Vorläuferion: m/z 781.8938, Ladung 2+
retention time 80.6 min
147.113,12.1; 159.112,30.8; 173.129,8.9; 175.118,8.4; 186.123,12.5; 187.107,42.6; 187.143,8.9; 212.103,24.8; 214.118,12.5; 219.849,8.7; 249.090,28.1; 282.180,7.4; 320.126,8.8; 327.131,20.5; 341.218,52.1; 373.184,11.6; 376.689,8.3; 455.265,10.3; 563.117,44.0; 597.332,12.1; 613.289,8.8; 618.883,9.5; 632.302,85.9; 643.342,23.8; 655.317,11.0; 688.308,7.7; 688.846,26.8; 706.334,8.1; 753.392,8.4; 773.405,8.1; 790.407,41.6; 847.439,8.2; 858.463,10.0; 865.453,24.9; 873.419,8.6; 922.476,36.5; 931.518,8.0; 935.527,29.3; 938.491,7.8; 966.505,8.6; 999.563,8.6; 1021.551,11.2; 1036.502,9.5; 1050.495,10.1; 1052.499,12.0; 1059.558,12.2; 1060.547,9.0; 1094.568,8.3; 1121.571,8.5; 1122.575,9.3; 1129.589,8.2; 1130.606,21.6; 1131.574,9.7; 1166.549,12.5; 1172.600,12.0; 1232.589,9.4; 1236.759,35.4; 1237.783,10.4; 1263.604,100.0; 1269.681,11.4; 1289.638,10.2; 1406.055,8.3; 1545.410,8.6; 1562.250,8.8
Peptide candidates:
1. SVLPNDFFSTNPPK (confidence 0.99)
Mods: none; Theoretical neutral mass: 1561.7777 Da; Error: -2.9 ppm; Matched intensity: 45%; Backbone bonds with an ion: 9 of 13; Protein match: Zinc finger protein 830 (ZNF830, Q96NB3); Order not shown by the fragments: S1-V2, D6-F7, S9-T10
Ions assigned:
147.113,12.1 (y1); 159.112,30.8 (a2); 173.129,8.9 (?); 175.118,8.4 (?); 186.123,12.5 (?); 187.107,42.6 (b2); 187.143,8.9 (?); 212.103,24.8 (internal-PN); 214.118,12.5 (?); 219.849,8.7 (?); 249.090,28.1 (?); 282.180,7.4 (b3-18); 320.126,8.8 (?); 327.131,20.5 (internal-PND); 341.218,52.1 (y3); 373.184,11.6 (?); 376.689,8.3 (?); 455.265,10.3 (y4); 563.117,44.0 (?); 597.332,12.1 (?); 613.289,8.8 (?); 618.883,9.5 (?); 632.302,85.9 (y11^2); 643.342,23.8 (y6); 655.317,11.0 (?); 688.308,7.7 (?); 688.846,26.8 (y12^2); 706.334,8.1 (?); 753.392,8.4 (?); 773.405,8.1 (?); 790.407,41.6 (y7); 847.439,8.2 (?); 858.463,10.0 (?); 865.453,24.9 (?); 873.419,8.6 (?); 922.476,36.5 (?); 931.518,8.0 (?); 935.527,29.3 (?); 938.491,7.8 (?); 966.505,8.6 (?); 999.563,8.6 (?); 1021.551,11.2 (?); 1036.502,9.5 (?); 1050.495,10.1 (?); 1052.499,12.0 (y9); 1059.558,12.2 (?); 1060.547,9.0 (?); 1094.568,8.3 (?); 1121.571,8.5 (?); 1122.575,9.3 (?); 1129.589,8.2 (?); 1130.606,21.6 (?); 1131.574,9.7 (?); 1166.549,12.5 (y10); 1172.600,12.0 (?); 1232.589,9.4 (?); 1236.759,35.4 (?); 1237.783,10.4 (?); 1263.604,100.0 (y11); 1269.681,11.4 (?); 1289.638,10.2 (?); 1406.055,8.3 (?); 1545.410,8.6 (?); 1562.250,8.8 (?)

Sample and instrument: Taxon: Homo sapiens. Sample details: strain: NB4; material: cells; medium: RPMI-1640; method: label-free nanoLC-MS/MS, Q Exactive, Top10 HCD. Fragmentation used: HCD.